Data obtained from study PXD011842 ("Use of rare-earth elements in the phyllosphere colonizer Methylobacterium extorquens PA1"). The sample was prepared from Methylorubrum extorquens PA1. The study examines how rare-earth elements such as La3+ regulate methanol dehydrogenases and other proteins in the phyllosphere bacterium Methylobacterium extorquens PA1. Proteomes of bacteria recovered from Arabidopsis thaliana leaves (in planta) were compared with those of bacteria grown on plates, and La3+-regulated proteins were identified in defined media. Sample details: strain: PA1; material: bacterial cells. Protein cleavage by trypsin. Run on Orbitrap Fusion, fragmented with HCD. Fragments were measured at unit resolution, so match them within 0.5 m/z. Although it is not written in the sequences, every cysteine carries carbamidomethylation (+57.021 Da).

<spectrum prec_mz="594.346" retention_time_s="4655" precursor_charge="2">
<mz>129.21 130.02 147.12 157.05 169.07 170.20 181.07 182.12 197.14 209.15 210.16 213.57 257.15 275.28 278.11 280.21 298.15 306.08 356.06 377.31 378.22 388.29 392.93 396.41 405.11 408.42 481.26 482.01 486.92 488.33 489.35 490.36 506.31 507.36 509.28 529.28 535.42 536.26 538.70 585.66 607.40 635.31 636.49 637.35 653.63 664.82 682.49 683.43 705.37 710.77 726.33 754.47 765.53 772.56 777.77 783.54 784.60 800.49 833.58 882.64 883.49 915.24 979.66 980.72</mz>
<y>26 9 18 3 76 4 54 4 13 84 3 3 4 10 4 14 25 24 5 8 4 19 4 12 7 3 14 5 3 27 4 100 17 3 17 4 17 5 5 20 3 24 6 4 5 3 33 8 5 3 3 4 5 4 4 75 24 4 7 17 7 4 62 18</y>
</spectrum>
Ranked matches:
1) [Gln->pyro-Glu]-QPPVTFFLKK | secure
Mods: cyclisation to pyroglutamate on the N-terminus | Chemical formula: C60H90N12O13 | Monoisotopic mass: 1186.6750 Da | Explained intensity: 71% | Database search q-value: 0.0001 | Protein match: Large ribosomal subunit protein uL11 (rplK, A9W8M0) | Species: Methylorubrum extorquens
Peak annotations: 147.12 = y1 | 275.28 = y2 | 535.42 = y4 | 682.49 = y5 | 783.54 = y6 | 882.64 = y7 | 979.66 = y8 | 490.36 = y8 2+ | 209.15 = b2 | 306.08 = b3 | 506.31 = b5 | 800.49 = b7 | 129.21 = y1-H2O | 257.15 = y2-H2O | 765.53 = y6-H2O | 488.33 = b5-H2O | 635.31 = b6-H2O | 181.07 = a2 | 278.11 = a3 | 377.31 = a4 | 388.29 = b4-NH3 or y3 | 585.66 = precursor-H2O 2+ | 507.36 = b5 M+1 | 536.26 = y4 M+1 | 683.43 = y5 M+1 | 784.60 = y6 M+1 | 883.49 = y7 M+1 | 980.72 = y8 M+1